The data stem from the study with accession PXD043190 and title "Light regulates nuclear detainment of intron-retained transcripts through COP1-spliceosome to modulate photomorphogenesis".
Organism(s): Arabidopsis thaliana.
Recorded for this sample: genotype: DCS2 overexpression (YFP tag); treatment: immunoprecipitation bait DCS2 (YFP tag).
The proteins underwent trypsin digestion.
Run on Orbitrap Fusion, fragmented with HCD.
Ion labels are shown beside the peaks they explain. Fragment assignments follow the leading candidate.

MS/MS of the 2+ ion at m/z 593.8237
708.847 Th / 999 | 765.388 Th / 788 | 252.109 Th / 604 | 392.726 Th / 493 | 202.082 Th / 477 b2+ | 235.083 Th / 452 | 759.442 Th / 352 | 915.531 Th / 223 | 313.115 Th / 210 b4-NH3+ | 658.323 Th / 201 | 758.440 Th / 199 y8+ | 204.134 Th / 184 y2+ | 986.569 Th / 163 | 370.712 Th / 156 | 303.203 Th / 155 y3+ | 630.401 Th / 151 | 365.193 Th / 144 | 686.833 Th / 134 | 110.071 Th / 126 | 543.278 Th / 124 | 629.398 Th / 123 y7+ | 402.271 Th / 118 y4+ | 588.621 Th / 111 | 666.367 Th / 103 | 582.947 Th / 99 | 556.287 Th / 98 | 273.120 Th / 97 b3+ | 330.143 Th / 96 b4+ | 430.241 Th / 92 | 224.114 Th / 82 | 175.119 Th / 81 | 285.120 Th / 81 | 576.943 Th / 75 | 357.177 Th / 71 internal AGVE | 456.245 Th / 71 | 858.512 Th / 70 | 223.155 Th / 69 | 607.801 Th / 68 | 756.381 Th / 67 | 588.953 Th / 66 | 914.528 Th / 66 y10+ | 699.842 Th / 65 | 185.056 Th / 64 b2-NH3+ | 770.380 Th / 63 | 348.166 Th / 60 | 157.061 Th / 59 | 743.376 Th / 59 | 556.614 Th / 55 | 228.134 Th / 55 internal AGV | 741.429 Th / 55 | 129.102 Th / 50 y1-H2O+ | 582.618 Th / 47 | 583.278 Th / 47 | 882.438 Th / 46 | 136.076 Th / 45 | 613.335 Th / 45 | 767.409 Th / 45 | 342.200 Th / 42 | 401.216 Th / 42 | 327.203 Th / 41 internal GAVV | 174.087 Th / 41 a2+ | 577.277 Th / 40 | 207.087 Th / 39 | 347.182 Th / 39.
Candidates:
  SNAGVEGAVVVGK, probability 0.99
Modifications: none
Elemental formula: C50H87N15O18
Precursor error: -2.1 ppm
Cleavages seen: 8 of 12
Cleavage: one end was not made by the enzyme
Order taken from the database: S1-N2, G7-V9, G12-K13